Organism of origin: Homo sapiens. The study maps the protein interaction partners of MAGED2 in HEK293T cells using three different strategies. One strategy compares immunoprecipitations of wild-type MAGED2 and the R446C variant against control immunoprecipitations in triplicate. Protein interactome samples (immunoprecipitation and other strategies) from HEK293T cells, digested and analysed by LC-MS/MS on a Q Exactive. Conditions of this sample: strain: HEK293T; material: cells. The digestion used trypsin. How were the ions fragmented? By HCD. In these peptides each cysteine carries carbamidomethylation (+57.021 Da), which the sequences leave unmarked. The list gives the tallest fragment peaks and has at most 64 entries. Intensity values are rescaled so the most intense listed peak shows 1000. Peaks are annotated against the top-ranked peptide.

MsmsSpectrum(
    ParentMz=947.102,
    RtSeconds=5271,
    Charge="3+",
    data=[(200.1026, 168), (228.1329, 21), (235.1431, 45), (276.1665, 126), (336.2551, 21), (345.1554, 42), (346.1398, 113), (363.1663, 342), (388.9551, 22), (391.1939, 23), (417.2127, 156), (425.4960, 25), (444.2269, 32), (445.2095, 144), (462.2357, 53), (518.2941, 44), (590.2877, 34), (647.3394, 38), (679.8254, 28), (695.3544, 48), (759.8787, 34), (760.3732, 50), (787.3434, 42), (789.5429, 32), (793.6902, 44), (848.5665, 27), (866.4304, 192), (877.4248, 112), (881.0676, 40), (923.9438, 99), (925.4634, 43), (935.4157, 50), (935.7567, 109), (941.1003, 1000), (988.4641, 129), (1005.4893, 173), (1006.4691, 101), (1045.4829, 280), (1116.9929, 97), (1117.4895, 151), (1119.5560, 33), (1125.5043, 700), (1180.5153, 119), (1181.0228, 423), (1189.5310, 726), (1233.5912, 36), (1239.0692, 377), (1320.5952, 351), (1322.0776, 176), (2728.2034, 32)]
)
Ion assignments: 200.1026 (b2) | 228.1329 (internal VQ) | 276.1665 (y2) | 345.1554 (b3-H2O) | 346.1398 (b3-NH3) | 363.1663 (b3) | 444.2269 (b4-H2O) | 445.2095 (b4-NH3) | 462.2357 (b4) | 518.2941 (y4) | 590.2877 (b5) | 647.3394 (y5) | 695.3544 (y11++) | 759.8787 (y12++) | 866.4304 (y14++) | 877.4248 (y7) | 923.9438 (y15++) | 941.1003 (parent-H2O+++) | 988.4641 (y16++) | 1005.4893 (y8) | 1045.4829 (y17++) | 1116.9929 (y18-NH3++) | 1117.4895 (y18-NH3++ isotope) | 1125.5043 (y18++) | 1180.5153 (y19-H2O++) | 1181.0228 (y19-NH3++) | 1189.5310 (y19++) | 1233.5912 (y10) | 1239.0692 (y20++) | 1320.5952 (y21++)
Putative peptide: QAYVQCNEDNVERDIQTEEIETR - 0.99
Formula: C115H183N35O47S | Calculated mass: 2838.2726 Da | Share of listed intensity explained: 85% | Bonds covered: 16 of 22 | Source protein: Cytoplasmic dynein 2 intermediate chain 1 (DYNC2I1, Q8WVS4) | Measured neutral mass: 2838.284 Da | Stretches of unproven order: Q1-A2, N10-V11, D14-I15, T17-E18, I20-E21, T22-R23